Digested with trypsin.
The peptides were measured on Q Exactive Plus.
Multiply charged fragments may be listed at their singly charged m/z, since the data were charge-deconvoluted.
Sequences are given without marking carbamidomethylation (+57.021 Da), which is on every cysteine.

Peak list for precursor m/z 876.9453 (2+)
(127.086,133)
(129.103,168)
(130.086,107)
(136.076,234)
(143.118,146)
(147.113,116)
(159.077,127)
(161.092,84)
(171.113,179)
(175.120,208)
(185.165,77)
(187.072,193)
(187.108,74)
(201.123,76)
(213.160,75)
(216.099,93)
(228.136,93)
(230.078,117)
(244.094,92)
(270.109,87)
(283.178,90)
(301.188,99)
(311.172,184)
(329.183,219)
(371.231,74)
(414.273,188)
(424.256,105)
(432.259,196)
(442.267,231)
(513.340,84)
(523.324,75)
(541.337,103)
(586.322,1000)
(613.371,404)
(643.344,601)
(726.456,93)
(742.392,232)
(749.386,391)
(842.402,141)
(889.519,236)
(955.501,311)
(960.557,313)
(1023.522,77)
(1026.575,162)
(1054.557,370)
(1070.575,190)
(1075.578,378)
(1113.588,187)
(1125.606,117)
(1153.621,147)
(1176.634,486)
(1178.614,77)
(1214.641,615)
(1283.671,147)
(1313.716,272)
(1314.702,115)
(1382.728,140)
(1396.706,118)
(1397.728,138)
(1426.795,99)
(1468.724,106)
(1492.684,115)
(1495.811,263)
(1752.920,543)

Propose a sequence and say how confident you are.
AVGEGYTDAYLPIVER, probability 99%

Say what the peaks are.
y10 1176.634, y5 613.371, y9 1075.578, y8 960.557, y7 889.519, imm. Y 136.076, y1 175.120, b2 171.113, a2 143.118, y6 726.456, b3 228.136, internal-GEG 244.094

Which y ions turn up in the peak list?
y1, y5, y6, y7, y8, y9 and y10.

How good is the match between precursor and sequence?
The m/z should be 876.9438 in theory, so the error is +1.7 ppm.

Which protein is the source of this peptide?
Oxygen-dependent coproporphyrinogen-III oxidase (hemF, A0A0M7FFP5), residues 204 to 219.